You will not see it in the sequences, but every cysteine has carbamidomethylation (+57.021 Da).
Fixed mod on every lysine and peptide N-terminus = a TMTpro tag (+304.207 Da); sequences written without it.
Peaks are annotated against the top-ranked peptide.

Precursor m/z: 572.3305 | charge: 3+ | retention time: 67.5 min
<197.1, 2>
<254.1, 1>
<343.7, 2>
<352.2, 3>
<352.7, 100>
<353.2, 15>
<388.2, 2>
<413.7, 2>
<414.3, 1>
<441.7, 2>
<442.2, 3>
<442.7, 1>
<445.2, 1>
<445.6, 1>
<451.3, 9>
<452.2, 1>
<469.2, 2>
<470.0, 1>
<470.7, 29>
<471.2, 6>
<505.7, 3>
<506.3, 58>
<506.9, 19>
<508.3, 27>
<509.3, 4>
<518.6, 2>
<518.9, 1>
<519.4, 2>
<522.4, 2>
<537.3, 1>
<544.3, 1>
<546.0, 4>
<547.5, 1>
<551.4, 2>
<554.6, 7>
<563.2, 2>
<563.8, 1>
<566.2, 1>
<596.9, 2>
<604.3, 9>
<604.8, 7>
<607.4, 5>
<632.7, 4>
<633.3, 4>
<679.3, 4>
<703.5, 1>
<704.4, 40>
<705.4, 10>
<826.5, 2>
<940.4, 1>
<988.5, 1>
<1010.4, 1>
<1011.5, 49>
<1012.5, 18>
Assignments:
y1 +K	451.3
y2 +G	508.3
y3 +V	607.4
y4 +P	704.4
y4++	352.7
y5++ +A	388.2
b3 +NPY	679.3
b4 +F	826.5
b4++	413.7
b5++ +G	442.2
b6 +G	940.4
b6++	470.7
b7 +A	1011.5
b7++	506.3
b9++ +PV	604.3
b10++ +G	632.7
y1 isotope	452.2
y2 isotope	509.3
y4 isotope	705.4
b7 isotope	1012.5
Hits:
1. NPYFGGAPVGK 99%
PTMs: only the fixed ones
Chemical formula: C68[13C]14H125N15[15N]4O20
Error: -0.2 ppm
Share of listed intensity explained: 78%
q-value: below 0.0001
Protein match: Putative sugar binding secreted protein (KY5_2940, A0A291Q8S2)
Taxon: Streptomyces formicae
Precursor neutral mass: 1713.970 Da

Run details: Source organism: Streptomyces formicae. The sample: material: whole-cell biomass; medium: SFM agar; time: 5 days growth. Protease: trypsin. Which instrument and fragmentation? Orbitrap Eclipse and CID. Fragments were measured at unit resolution, so match them within 0.5 m/z.